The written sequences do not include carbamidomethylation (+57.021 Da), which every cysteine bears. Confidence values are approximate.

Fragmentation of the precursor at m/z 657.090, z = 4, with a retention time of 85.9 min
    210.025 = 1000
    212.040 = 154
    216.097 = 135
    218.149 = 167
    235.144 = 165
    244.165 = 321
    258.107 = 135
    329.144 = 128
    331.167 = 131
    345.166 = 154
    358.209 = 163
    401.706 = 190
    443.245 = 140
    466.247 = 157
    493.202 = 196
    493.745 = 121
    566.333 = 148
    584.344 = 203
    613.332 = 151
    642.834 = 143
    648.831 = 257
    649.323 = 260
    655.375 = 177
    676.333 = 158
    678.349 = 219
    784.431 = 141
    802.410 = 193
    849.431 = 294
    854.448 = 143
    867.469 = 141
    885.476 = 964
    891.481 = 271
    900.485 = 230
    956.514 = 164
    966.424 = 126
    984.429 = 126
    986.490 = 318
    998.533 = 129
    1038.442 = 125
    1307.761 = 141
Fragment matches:
885.48,y10
443.25,y10^2
956.51,y11
642.83,y15^2
678.35,y16^2
676.33,b6
986.49,b10
493.75,b10^2
867.47,y10-H2O
854.45,b8-H2O
258.11,AAD internal
329.14,AAAD internal
Proposed sequence: EKLSSMPVGGGGAVAAADAAPAAAAGGDKK
Confidence in the match: about even
Close rivals: none in contention
Neutral mass: 2624.331 Da

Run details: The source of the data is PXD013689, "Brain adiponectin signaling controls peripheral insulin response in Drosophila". Origin (species): Drosophila melanogaster. Conditions of this sample: material: whole larvae lysate; extract: anti-Myc immunoprecipitation. Protease used: trypsin. Instrument for these spectra: Q Exactive.